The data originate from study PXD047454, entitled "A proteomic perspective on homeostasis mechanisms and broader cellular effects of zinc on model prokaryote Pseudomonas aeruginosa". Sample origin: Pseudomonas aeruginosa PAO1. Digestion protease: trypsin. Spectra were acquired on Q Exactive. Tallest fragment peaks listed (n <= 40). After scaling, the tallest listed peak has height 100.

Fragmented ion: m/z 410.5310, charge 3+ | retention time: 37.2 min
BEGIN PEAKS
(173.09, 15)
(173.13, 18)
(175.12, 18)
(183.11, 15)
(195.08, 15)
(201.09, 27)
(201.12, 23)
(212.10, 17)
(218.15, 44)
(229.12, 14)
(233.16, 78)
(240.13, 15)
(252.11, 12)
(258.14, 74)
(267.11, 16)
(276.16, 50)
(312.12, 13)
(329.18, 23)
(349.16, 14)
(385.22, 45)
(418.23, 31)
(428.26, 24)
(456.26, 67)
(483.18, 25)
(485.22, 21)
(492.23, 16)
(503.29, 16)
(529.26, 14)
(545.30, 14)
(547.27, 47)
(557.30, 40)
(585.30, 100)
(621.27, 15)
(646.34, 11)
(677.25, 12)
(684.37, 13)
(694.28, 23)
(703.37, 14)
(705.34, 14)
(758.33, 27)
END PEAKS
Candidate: LFPNHETDEK [almost certain, 99%]
PTMs: none; Chemical formula: C54H80N14O19; Error: -1.0 ppm; Bond coverage: 5 of 9; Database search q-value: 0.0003; Source protein: RNA polymerase sigma factor RpoD (rpoD, P26480); Taxon: Pseudomonas aeruginosa; Measured neutral mass: 1228.571 Da
Fragment matches: a2 233.16, y2-H2O 258.14, y2 276.16, internal-PNH 349.16, internal-HETD 483.18, y8++ 485.22, y4 492.23, y5 621.27, internal-PNHETD 694.28, y6 758.33
Probable co-eluting peptide: RVEAEVEAEAK, 3+, precursor 410.88. Ions: y2 218.15, b3 385.22, y4 418.23, b4 456.26, y5 547.27, b5 585.30, y6 646.34, b6 684.37